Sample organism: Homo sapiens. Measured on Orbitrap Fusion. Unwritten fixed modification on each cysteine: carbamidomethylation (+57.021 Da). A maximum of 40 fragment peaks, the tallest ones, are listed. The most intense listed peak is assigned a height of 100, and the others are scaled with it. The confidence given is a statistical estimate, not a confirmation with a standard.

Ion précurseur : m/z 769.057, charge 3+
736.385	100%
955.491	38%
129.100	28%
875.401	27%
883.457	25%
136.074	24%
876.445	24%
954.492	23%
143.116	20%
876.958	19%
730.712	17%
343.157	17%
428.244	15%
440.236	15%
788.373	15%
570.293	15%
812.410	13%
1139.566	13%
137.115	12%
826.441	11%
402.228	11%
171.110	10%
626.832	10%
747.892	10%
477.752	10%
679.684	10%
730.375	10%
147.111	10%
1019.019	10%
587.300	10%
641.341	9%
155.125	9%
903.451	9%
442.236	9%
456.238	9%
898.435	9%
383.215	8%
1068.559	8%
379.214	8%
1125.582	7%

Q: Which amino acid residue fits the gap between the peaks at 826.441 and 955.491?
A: They sit 129.050 apart, and that matches glutamate (E) (residue mass 129.043).

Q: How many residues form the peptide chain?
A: Its length is 22 residues.

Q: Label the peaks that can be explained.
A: 147.111 [y1], 402.228 [y4], 379.214 [y7++], 171.110 [b2], 343.157 [b4], 456.238 [b5], 826.441 [b8], 955.491 [b9], 1068.559 [b10], 1125.582 [b11], 129.100 [y1-H2O], 883.457 [y9-H3PO4], 442.236 [y9-H3PO4++], 954.492 [y10-H3PO4], 477.752 [y10-H3PO4++], 1139.566 [y12-H3PO4], 570.293 [y12-H3PO4++], 626.832 [y13-H3PO4++], 747.892 [y15-H3PO4++], 788.373 [y15-NH3++], 812.410 [y16-H3PO4++], 876.445 [y17-H3PO4++], 1019.019 [y20-H3PO4++], 903.451 [b18-H3PO4++], 143.116 [a2], 428.244 [a5], 736.385 [p-H3PO4+++], 876.958 [y17-H3PO4++ iso1]

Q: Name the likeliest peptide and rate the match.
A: GLDGIKELEIGQAGS(+79.97)QRAPSAK [95%]; else GLDGIKELEIGQAGSQRAPS(+79.97)AK [5%]